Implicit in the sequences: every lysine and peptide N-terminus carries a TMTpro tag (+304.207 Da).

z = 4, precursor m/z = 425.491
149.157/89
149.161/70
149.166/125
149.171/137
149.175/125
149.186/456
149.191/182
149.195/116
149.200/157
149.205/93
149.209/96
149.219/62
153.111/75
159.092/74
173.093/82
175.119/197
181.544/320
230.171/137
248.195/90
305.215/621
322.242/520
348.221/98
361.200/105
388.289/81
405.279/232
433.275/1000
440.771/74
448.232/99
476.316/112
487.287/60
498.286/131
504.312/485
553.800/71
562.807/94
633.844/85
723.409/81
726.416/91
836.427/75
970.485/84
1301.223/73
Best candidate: QAAEDKSWR, 99%
Modifications: only the fixed ones | Theoretical neutral mass: 1697.9346 Da | Share of listed intensity explained: 49% | Bonds covered: 8 of 8 | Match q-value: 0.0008
Identified fragments: 159.092 Imm-W; 175.119 y1+; 305.215 intact tag; 361.200 y2+; 405.279 a1+; 433.275 b1+; 440.771 y4++; 448.232 y3+; 476.316 a2+; 487.287 b2-NH3+; 498.286 y5++; 504.312 b2+; 553.800 y6-H2O++; 562.807 y6++; 633.844 y8++

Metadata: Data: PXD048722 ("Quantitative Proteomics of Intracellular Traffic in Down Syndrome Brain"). The sample material stems from Mus musculus. Recorded for this sample: strain: Ts65Dn x B6C3F1 offspring; material: cerebral cortex synaptic fraction; extract: Triton-insoluble synaptic fraction. The enzyme used for digestion was trypsin. Run on Orbitrap Fusion.